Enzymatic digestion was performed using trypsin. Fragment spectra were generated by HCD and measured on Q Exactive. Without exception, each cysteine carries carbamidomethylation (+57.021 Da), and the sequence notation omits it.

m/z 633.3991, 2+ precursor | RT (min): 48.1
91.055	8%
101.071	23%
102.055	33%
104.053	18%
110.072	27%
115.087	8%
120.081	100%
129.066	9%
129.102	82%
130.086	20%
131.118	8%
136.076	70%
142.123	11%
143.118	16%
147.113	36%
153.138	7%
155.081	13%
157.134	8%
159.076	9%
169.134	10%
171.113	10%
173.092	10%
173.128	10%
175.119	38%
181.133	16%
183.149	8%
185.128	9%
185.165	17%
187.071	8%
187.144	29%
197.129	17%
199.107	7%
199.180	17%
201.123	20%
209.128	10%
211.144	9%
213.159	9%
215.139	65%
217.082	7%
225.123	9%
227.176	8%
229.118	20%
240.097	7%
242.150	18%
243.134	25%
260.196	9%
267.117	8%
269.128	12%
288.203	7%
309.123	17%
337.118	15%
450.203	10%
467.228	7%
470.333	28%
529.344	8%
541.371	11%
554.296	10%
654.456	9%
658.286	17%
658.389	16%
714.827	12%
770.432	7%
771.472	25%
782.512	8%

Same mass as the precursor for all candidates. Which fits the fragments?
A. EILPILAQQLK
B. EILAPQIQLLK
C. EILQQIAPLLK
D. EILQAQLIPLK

Option C, EILQQIAPLLK. Matches among the b and y ions: 3 for A, 3 for B, 7 for C and 5 for D.

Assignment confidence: 0.99
Annotated peaks: 129.102 [y1-H2O+] | 215.139 [a2+] | 147.113 [y1+] | 102.055 [a1+] | 470.333 [y4+] | 243.134 [b2+] | 101.071 [immonium Q] | 130.086 [y1-NH3+] | 541.371 [y5+] | 260.196 [y2+] | 225.123 [b2-H2O+] | 654.456 [y6+] | 782.512 [y7+]